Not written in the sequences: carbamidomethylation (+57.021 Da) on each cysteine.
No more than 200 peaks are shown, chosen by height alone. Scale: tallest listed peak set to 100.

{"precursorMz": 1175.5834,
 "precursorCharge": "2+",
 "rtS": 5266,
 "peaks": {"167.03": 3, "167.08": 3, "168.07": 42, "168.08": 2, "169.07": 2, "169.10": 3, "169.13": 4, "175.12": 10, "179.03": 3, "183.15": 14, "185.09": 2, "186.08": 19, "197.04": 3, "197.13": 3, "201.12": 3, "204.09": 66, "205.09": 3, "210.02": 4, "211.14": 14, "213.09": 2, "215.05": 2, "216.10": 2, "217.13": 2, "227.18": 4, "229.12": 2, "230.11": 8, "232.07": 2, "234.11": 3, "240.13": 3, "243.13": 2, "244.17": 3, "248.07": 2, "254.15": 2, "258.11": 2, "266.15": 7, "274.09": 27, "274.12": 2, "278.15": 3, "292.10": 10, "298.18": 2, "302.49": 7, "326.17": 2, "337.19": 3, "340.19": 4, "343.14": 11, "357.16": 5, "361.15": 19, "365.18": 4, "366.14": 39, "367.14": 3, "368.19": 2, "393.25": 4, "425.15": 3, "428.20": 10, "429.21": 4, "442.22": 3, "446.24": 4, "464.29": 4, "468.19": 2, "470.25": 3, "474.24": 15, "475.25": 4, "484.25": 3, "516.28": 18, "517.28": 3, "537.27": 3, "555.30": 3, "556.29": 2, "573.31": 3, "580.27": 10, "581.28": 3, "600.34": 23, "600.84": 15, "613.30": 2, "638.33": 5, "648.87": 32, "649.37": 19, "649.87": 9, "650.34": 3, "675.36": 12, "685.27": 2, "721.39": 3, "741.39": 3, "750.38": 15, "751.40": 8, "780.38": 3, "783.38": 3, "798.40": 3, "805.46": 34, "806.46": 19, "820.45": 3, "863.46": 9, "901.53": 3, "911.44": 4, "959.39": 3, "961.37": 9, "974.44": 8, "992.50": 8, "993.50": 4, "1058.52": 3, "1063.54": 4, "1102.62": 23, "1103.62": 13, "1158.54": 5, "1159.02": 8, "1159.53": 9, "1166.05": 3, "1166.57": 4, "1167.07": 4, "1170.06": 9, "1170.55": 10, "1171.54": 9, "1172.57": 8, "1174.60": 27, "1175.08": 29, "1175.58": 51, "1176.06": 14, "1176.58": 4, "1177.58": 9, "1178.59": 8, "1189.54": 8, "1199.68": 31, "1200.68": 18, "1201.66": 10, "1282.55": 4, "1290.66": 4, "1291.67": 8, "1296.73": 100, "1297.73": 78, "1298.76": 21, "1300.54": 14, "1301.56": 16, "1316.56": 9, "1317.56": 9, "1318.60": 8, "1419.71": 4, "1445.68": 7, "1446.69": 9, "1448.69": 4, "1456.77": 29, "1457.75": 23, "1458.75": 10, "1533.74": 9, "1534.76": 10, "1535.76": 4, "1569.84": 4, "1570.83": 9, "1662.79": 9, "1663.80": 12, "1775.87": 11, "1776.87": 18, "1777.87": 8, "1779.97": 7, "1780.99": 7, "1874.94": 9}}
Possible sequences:
  CSLLVLEN[Deamidated]ELNAELGLSGASMK via the M+1 peak (confidence 0.90)
Modifications: deamidation on N8; Calculated monoisotopic mass: 2348.1603 Da; Taxon: Homo sapiens
Peak labels: 248.07 (b2) | 278.15 (y2) | 343.14 (b3-H2O) | 361.15 (b3) | 365.18 (y3) | 446.24 (a4) | 474.24 (b4) | 475.25 (b4 M+1) | 555.30 (b5-H2O) | 573.31 (b5) | 580.27 (y6) | 750.38 (y8) | 863.46 (y9) | 992.50 (y10) | 993.50 (y10 M+1) | 1063.54 (y11) | 1166.57 (parent-NH3++) | 1167.07 (parent-NH3++ M+1) | 1172.57 (b10) | 1175.08 (parent++) | 1175.58 (parent++ M+1) | 1177.58 (y12) | 1178.59 (y12 M+1) | 1290.66 (y13) | 1291.67 (y13 M+1) | 1419.71 (y14) | 1534.76 (y15) | 1535.76 (y15 M+1) | 1663.80 (y16) | 1776.87 (y17) | 1777.87 (y17 M+1)

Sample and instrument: The analysed material came from Homo sapiens. The sample: material: depleted plasma; treatment: adalimumab; clinical group: axial spondyloarthritis, non-responder. Proteolytic enzyme: trypsin. Which instrument? Q Exactive HF.